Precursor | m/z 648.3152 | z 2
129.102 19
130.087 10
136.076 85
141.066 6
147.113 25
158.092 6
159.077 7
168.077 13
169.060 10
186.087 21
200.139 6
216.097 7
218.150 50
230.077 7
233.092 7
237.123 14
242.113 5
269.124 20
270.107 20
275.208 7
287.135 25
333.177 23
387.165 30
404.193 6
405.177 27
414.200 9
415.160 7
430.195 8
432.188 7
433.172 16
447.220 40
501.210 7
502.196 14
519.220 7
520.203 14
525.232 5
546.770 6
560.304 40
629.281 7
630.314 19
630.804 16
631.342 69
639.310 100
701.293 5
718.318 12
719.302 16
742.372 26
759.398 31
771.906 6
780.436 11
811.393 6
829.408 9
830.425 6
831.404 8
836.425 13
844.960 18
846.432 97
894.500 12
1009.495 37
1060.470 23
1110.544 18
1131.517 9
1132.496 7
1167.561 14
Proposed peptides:
#1 QGTYSQALNDAK, probability 0.99
Modified residues: none
Share of listed intensity explained: 80%
Backbone bonds with an ion: 11 of 11
Protein match: FAS-associated factor 2 (FAF2, Q96CS3)
Organism: Homo sapiens
Order not shown by the fragments: none
Peak identities:
y(1) +K	147.113
y(2) +A	218.150
y(3) +D	333.177
y(4) +N	447.220
y(5) +L	560.304
y(6) +A	631.342
y(7) +Q	759.398
y(8) +S	846.432
y(9) +Y	1009.495
y(10) +T	1110.544
y(11) +G	1167.561
b(2) +QG	186.087
b(3) +T	287.135
y(1)-18	129.102
y(1)-17	130.087
y(2)-18	200.139
y(4)-17	430.195
y(7)-17	742.372
y(8)-17	829.408
y(10)-18^2	546.770
b(2)-18	168.077
b(2)-17	169.060
b(3)-18	269.124
b(3)-17	270.107
b(4)-18	432.188
b(4)-17	433.172
b(5)-18	519.220
b(5)-17	520.203
b(7)-18	718.318
b(7)-17	719.302
b(8)-18	831.404
b(10)-18	1060.470
b(11)-18	1131.517
b(11)-17	1132.496
a(2)	158.092
precursor-18^2	639.310
int. GT-18	141.066
int. GT	159.077
int. SQ	216.097
int. ND	230.077
int. ALND	414.200
immonium Y	136.076

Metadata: Taxonomy: Homo sapiens. The peptide ions were fragmented by HCD.